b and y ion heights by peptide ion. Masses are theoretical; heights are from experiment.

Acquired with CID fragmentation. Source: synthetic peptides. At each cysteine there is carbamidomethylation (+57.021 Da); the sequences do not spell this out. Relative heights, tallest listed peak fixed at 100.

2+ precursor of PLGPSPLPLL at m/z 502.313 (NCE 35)
211.144 9 b2+
245.186 1 y2+
342.239 90 y3+
452.250 17 b5+
455.323 1 y4+
552.376 16 y5+
662.387 100 b7+
759.440 1 b8+
872.524 51 b9+

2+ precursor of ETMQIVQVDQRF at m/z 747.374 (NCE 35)
322.187 11 y2+
446.238 1 y7++
450.246 35 y3+
490.197 7 b4+
502.780 2 y8++
565.273 85 y4+
566.809 22 y9++
603.281 23 b5+
632.329 21 y10++
664.341 100 y5+
682.853 5 y11++
702.349 39 b6+
792.400 99 y6+
830.408 19 b7+
891.468 82 y7+
929.476 38 b8+
1004.552 26 y8+
1044.503 13 b9+
1132.611 7 y9+
1172.562 9 b10+
1263.651 3 y10+

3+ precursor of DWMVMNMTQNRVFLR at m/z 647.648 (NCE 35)
302.114 19 b2+
402.746 3 y6++
433.154 12 b3+
435.271 2 y3+
466.775 4 y7++
517.299 7 y8++
532.222 9 b4+
534.340 3 y4+
582.819 4 y9++
639.840 14 y10++
663.263 3 b5+
704.302 3 b11++
705.361 56 y11++
754.895 57 y12++
777.306 1 b6+
820.415 100 y13++
827.370 2 b13++
908.346 2 b7+